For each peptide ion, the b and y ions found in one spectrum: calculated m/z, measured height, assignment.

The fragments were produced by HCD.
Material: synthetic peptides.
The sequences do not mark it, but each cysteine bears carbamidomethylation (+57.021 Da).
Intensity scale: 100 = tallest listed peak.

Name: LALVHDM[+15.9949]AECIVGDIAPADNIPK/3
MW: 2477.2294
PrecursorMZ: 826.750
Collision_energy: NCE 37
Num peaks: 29
147.11 13 y1
185.13 35 b2
244.17 99 y2
298.21 16 b3
357.25 6 y3
377.71 32 y7^2
397.28 4 b4
398.70 7 b7^2
434.22 7 b8^2
471.29 14 y4
498.74 26 b9^2
534.34 23 b5
578.76 37 b10^2
586.32 10 y5
649.37 28 b6
657.36 11 y6
754.41 100 y7
796.40 22 b7
825.45 64 y8
867.44 51 b8
938.53 12 y9
996.48 96 b9
1053.56 8 y10
1110.58 33 y11
1156.51 81 b10
1209.65 8 y12
1269.60 23 b11
1368.67 4 b12
1540.71 11 b14

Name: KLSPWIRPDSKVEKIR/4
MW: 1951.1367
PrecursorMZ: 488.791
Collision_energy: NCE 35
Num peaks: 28
175.12 29 y1
242.19 7 b2
273.17 2 y4^2
288.20 9 y2
322.71 11 y5^2
329.22 3 b3
386.76 5 y6^2
416.30 27 y3
430.27 44 y7^2
509.63 5 y12^3
536.31 14 y9^2
541.98 100 y13^3
545.34 64 y4
547.31 6 b9^2
570.99 44 y14^3
590.83 4 b10^2
608.69 4 y15^3
612.35 6 b5
614.36 11 y10^2
644.41 42 y5
654.87 5 b11^2
670.90 34 y11^2
763.94 67 y12^2
812.47 58 y13^2
855.99 14 y14^2
859.54 5 y7
1071.62 3 y9
1180.65 2 b10

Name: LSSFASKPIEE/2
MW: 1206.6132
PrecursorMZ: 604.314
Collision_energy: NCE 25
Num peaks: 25
148.06 41 y1
201.12 64 b2
277.10 20 y2
288.16 7 b3
387.21 2 y7^2
409.72 1 b8^2
435.22 6 b4
460.74 9 y8^2
466.27 1 b9^2
487.24 43 y4
504.26 16 y9^2
506.26 12 b5
530.79 7 b10^2
547.77 4 y10^2
593.29 4 b6
615.33 20 y5
702.37 75 y6
721.39 7 b7
773.40 100 y7
818.44 4 b8
920.47 33 y8
931.52 19 b9
1007.50 62 y9
1060.57 15 b10
1094.54 28 y10

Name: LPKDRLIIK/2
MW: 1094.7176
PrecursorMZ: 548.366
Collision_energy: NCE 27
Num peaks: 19
147.11 19 y1
211.14 6 b2
260.20 16 y2
339.24 2 b3
362.23 4 b6^2
373.28 1 y3
418.77 16 b7^2
443.30 14 y7^2
454.27 7 b4
475.31 26 b8^2
491.82 100 y8^2
610.37 1 b5
642.47 7 y5
723.45 4 b6
757.49 6 y6
836.54 22 b7
885.59 15 y7
949.62 24 b8
982.64 9 y8

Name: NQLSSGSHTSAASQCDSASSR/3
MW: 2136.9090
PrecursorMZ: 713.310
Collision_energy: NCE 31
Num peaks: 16
243.11 47 b2
356.19 12 b3
499.20 14 y9^2
507.25 25 y5
570.24 12 y11^2
622.28 33 y6
678.81 12 b14^2
782.31 53 y7
804.84 15 y16^2
848.35 18 y17^2
891.87 100 y18^2
910.37 27 y8
948.41 51 y19^2
997.40 28 y9
1068.44 31 y10
1139.47 13 y11

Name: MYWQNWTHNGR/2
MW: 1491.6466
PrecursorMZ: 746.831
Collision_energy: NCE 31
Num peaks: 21
175.12 10 y1
232.14 21 y2
295.11 35 b2
346.18 38 y3
442.71 5 y7^2
481.19 16 b3
483.24 52 y4
506.74 10 y8^2
574.24 4 b8^2
584.29 83 y5
599.78 37 y9^2
609.25 6 b4
681.31 13 y10^2
723.29 4 b5
770.37 52 y6
884.41 100 y7
909.37 4 b6
1012.47 73 y8
1198.55 46 y9
1261.52 2 b9
1361.61 5 y10

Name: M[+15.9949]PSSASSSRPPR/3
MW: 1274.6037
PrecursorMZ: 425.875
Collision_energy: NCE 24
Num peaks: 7
175.12 4 y1
245.10 19 b2
393.71 43 y7^2
429.23 27 y8^2
472.75 56 y9^2
516.27 81 y10^2
564.79 100 y11^2